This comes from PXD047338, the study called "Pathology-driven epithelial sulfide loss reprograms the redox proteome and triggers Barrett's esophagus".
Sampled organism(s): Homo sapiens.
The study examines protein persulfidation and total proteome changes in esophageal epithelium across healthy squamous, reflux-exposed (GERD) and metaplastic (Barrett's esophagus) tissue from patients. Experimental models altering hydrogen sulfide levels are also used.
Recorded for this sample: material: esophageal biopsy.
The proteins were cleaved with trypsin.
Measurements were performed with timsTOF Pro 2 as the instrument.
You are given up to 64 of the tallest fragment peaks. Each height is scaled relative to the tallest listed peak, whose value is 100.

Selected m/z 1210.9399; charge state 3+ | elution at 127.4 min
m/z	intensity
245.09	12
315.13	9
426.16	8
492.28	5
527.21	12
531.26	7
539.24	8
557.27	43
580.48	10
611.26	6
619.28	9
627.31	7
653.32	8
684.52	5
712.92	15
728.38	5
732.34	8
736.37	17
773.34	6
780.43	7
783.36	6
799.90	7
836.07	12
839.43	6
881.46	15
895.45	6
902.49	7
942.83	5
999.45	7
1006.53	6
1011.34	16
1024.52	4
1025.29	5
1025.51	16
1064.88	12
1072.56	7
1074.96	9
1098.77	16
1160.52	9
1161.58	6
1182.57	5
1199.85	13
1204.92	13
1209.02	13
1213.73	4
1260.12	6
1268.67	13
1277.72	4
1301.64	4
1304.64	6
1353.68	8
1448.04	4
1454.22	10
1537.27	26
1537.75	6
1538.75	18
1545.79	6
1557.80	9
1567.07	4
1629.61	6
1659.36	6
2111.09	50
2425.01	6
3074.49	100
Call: AQDEIPALSVSRPQTGLSFLGPEPEDLEDLYSR selected as M+1 (0.20); or AQDEIPALSVSRPQ[Deamidated]TGLSFLGPEPEDLEDLYSR (0.10); or AQDEIPALSVSRPQTGLSFLGPEPEDLEDLYSR[Deamidated] (0.05)
Measured neutral mass: 3629.798 Da (M+1 peak)
Annotated peaks, taking the likeliest candidate: 315.13 is b3, 426.16 is b4-H2O, 539.24 is b5-H2O, 557.27 is b5, 653.32 is y5, 895.45 is y7, 1006.53 is b10-H2O, 1024.52 is b10, 1204.92 is precursor-NH3+++, 1260.12 is y22++, 1301.64 is b25-H2O++, 1537.27 is y28++, 1537.75 is b29-H2O++, 2111.09 is b20, 3074.49 is b29-H2O